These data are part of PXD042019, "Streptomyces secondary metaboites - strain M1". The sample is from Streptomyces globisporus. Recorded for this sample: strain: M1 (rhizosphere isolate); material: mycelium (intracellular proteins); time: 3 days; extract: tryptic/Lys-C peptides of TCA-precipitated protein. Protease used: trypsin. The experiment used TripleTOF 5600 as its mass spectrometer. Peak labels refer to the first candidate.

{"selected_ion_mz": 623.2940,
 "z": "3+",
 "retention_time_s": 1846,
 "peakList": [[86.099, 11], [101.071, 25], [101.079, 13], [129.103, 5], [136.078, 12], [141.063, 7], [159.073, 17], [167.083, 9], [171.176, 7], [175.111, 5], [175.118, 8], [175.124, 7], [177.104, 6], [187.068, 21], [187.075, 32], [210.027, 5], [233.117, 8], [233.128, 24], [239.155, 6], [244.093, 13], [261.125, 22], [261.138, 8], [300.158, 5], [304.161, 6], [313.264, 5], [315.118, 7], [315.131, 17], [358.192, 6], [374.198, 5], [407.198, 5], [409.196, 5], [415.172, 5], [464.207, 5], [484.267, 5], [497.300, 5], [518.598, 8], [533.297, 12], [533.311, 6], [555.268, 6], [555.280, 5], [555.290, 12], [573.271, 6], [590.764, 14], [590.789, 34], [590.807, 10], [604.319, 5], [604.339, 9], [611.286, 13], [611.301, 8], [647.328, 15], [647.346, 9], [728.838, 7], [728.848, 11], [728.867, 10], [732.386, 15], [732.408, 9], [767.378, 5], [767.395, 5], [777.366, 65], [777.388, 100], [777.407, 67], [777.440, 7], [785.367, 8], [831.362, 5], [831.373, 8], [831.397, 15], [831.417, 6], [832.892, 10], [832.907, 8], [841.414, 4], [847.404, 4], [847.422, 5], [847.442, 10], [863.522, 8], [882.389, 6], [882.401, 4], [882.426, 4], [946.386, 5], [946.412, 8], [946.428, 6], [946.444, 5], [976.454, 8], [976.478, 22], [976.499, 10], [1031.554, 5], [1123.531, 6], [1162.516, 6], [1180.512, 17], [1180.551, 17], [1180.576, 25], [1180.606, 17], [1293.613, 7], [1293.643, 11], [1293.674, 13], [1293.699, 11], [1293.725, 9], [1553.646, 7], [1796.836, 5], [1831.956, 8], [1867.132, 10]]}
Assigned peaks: [(86.099, "immonium L/I"), (101.071, "immonium Q"), (136.078, "immonium Y"), (175.118, "y1"), (187.068, "b2"), (304.161, "y2"), (315.131, "b3"), (358.192, "y6-NH3++"), (533.311, "y4"), (590.789, "y10++"), (604.339, "y5"), (647.328, "y11++"), (728.848, "y12++"), (732.408, "y6"), (777.388, "y13++"), (832.892, "y14-NH3++"), (841.414, "y14++"), (847.404, "b15++"), (847.422, "y7"), (976.478, "y8"), (1123.531, "y9"), (1180.551, "y10"), (1293.643, "y11"), (1796.836, "y15")]
Ranked matches:
1) ADQPYLGFEDQATKER, 0.90
Modified residues: none; Elemental formula: C81H122N22O29; Calculated monoisotopic mass: 1866.8748 Da; Precursor mass error: -7.8 ppm; Explained intensity: 32%; Precursor neutral mass: 1866.860 Da; Residues whose order the peaks leave open: T13-K14